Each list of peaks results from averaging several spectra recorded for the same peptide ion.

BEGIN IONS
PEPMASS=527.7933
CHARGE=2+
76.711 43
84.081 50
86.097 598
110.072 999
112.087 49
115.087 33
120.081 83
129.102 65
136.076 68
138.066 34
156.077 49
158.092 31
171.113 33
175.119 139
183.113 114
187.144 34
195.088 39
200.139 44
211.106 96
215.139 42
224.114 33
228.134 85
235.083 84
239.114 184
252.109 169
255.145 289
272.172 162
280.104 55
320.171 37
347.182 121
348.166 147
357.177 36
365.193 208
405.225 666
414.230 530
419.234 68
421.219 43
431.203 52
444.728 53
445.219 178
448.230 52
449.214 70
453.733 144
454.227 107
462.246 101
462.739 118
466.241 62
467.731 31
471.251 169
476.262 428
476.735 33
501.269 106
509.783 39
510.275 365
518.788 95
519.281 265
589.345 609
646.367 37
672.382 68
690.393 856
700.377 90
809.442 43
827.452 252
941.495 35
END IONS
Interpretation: LNHTLGFPR (confidence 0.99)
Modified residues: none; Calculated monoisotopic mass: 1053.5720 Da; Protein: 5-methyltetrahydropteroyltriglutamate--homocysteine methyltransferase (metE, P25665); Residues: 4-12; Protein's organism: Escherichia coli; Order not shown by the fragments: G6-F7
Ions assigned:
- 110.072: imm H
- 690.393: y6
- 405.225: y7-H2O^2+
- 589.345: y5
- 86.097: imm L/I
- 414.230: y7^2+
- 476.262: y4
- 255.145: y2-NH3
- 519.281: parent-NH3^2+
- 827.452: y7
- 365.193: b3
- 239.114: int HT
- 252.109: int NH
- 471.251: y8^2+
- 272.172: y2
- 348.166: b3-NH3
- 175.119: y1
- 347.182: b3-H2O
- 462.739: y8-NH3^2+
- 462.246: y8-H2O^2+
- 211.106: b2-NH3
- 518.788: parent-H2O^2+
- 228.134: b2
- 120.081: imm F
- 449.214: b4-NH3
- 672.382: y6-H2O
- 419.234: int TLGF
- 466.241: b4
- 448.230: b4-H2O
- 112.087: imm R-NH3
- 200.139: a2
- 809.442: y7-H2O
- 215.139: int TL
- 941.495: y8
- 187.144: int TL-CO
- 171.113: int LG
- 224.114: int NH-CO
- 158.092: y1-NH3

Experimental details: Biological source: Escherichia coli. Fragmentation method: HCD.